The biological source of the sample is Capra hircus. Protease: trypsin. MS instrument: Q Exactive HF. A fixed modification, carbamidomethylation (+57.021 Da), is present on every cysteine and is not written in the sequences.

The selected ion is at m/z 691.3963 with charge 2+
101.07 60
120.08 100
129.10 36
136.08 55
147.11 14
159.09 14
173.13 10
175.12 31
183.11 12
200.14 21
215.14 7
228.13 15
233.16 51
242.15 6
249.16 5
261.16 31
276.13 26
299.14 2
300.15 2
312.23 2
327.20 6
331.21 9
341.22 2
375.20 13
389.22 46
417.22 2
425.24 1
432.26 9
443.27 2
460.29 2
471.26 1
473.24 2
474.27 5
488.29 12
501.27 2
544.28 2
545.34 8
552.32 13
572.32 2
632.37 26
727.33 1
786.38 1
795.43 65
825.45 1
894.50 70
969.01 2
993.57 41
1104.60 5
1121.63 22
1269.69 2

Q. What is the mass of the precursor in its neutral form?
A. 1380.778 Da, i.e. (m/z − 1.00728) × 2.

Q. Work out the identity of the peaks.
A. 101.07 imm Q, 120.08 imm F, 136.08 imm Y, 175.12 y1, 200.14 internal QV-CO, 215.14 internal LT, 228.13 internal QV, 233.16 a2, 261.16 b2, 276.13 internal FQ, 327.20 internal QVV, 331.21 y3, 375.20 internal FQV, 389.22 b3, 432.26 y4, 460.29 a4, 471.26 b4-NH3, 474.27 internal FQVV, 488.29 b4, 545.34 y5, 552.32 y10-H2O^2, 632.37 y6, 795.43 y7, 894.50 y8, 993.57 y9, 1104.60 y10-NH3, 1121.63 y10

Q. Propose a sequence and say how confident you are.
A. IFQVVYSLTGVR
Confidence in the match: 99%
Also possible: nothing close

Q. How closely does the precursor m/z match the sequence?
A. Using the theoretical m/z of 691.3955, one obtains an error of +1.1 ppm.

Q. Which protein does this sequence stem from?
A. Lipid-binding serum glycoprotein N-terminal domain-containing protein (LOC102170799, A0A452FIU2), residues 85 to 96; it is shared, with other genes numbering 1.

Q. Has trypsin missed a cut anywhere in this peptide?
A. No, none.

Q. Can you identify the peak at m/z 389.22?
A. At m/z 389.22: b3, corresponding to the first 3 residues (IFQ), charge 1+.